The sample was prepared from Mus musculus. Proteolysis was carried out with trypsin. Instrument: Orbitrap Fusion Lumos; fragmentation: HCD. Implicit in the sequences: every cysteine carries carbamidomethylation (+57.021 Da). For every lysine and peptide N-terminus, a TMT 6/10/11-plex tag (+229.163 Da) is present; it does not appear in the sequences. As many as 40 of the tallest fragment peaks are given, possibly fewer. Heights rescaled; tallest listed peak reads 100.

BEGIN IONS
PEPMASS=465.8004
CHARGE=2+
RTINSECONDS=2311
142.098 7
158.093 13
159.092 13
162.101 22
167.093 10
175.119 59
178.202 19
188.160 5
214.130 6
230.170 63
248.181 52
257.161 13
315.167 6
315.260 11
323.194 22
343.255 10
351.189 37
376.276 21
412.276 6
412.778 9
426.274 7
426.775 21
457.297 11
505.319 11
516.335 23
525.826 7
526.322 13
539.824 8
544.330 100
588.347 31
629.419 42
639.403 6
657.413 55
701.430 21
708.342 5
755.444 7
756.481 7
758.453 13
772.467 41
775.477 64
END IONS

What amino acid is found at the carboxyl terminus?
The residue is arginine (R).

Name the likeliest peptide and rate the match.
LGGSIVR
Estimated confidence: 95%

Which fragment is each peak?
175.119	y1
588.347	y6
343.255	b1
457.297	b3
544.330	b4
657.413	b5
756.481	b6
158.093	y1-NH3
257.161	y2-NH3
526.322	b4-H2O
639.403	b5-H2O
315.260	a1
516.335	a4
629.419	a5
315.167	GGSI internal
230.170	cleaved tag

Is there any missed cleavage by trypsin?
No site was missed.

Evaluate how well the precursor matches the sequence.
The error is +0.2 ppm, given a calculated m/z of 465.8003.